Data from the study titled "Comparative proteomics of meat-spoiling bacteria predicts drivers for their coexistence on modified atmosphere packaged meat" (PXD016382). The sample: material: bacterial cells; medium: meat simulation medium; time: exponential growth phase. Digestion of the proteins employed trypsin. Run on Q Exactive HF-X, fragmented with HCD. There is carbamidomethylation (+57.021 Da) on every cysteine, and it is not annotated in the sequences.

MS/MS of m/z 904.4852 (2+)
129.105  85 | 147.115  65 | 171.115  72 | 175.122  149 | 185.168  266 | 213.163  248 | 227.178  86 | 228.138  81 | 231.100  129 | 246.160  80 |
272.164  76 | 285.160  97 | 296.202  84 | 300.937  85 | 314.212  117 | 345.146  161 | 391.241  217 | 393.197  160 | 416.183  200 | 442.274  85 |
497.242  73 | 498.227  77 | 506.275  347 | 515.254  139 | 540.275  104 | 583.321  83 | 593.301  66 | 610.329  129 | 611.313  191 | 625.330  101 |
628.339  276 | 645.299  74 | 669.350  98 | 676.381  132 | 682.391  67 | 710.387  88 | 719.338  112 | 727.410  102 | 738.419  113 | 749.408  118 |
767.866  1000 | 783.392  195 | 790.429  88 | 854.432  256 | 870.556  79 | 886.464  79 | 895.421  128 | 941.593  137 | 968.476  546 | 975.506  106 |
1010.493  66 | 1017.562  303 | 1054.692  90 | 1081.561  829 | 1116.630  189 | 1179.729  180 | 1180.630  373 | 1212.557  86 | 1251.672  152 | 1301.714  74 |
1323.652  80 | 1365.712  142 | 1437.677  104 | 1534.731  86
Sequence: LVTENAVLNANYIM[Oxidation]AR (99%)
Mods: oxidation on M14; Molecular formula: C78H130N22O25S; Calculated monoisotopic mass: 1806.9298 Da; Mass error: +14.4 ppm; Source protein: Probable glycine dehydrogenase (decarboxylating) subunit 2 (gcvPB, A0A2X0QD22); Residues: 351-366; Protein's organism: Brochothrix thermosphacta; Measured neutral mass: 1806.956 Da; Residues whose order the peaks leave open: L1-V2, Y12-I13
Assigned peaks: 175.12 -> y_1, 185.17 -> a_2, 213.16 -> b_2, 228.14 -> internal-LN, 231.10 -> internal-TE, 246.16 -> y_2, 285.16 -> internal-NAV, 296.20 -> b_3-H2O, 314.21 -> b_3, 345.15 -> internal-TEN, 393.20 -> y_3, 416.18 -> internal-TENA, 540.28 -> b_5-NH3, 610.33 -> b_6-H2O, 611.31 -> b_6-NH3, 628.34 -> b_6, 669.35 -> y_5, 710.39 -> b_7-NH3, 727.41 -> b_7, 783.39 -> y_6, 790.43 -> y_7-CH4SO, 854.43 -> y_7, 968.48 -> y_8, 1017.56 -> y_9-CH4SO, 1081.56 -> y_9, 1116.63 -> y_10-CH4SO, 1180.63 -> y_10, 1251.67 -> y_11, 1301.71 -> y_12-CH4SO, 1365.71 -> y_12
Likely also present: IGTVGTNIKPVVPPQSDTFETDELR, charge 3, m/z 905.15; its peaks: 171.12 -> b_2, 272.16 -> b_3, 1010.49 -> y_8, 1179.73 -> b_12, 1212.56 -> y_10, 1437.68 -> y_12, 1534.73 -> y_13